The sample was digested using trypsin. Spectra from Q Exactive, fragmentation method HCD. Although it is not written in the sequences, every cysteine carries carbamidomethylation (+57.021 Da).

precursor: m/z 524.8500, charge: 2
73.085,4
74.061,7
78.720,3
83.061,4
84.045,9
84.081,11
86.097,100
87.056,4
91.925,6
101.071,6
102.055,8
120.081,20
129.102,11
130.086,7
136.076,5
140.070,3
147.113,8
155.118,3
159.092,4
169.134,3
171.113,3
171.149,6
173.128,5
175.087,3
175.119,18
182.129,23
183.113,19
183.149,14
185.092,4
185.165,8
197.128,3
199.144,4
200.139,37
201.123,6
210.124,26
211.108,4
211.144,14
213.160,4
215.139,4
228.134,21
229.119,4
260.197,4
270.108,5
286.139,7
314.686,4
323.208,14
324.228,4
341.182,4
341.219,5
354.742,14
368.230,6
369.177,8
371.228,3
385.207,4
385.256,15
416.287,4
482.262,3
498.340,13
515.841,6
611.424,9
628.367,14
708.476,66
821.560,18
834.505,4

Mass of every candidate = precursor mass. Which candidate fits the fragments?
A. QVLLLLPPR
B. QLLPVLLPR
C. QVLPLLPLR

The answer is C. Compare the matched b and y ions: 6 for A, 3 for B and 9 for C.

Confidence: 0.99
Identified fragments:
| m/z | ion |
|---|---|
| 175.12 | y1 |
| 385.26 | y3 |
| 498.34 | y4 |
| 611.42 | y5 |
| 708.48 | y6 |
| 354.74 | y6^2 |
| 821.56 | y7 |
| 228.13 | b2 |
| 341.22 | b3 |
| 368.23 | y3-NH3 |
| 210.12 | b2-H2O |
| 211.11 | b2-NH3 |
| 323.21 | b3-H2O |
| 101.07 | a1 |
| 200.14 | a2 |
| 515.84 | precursor-H2O^2 |
| 183.15 | internal-LP-CO |
| 185.17 | internal-VL-CO |
| 211.14 | internal-LP |
| 213.16 | internal-VL |
| 324.23 | internal-LPL |
| 84.05 | imm Q-NH3 |
| 86.10 | imm L/I |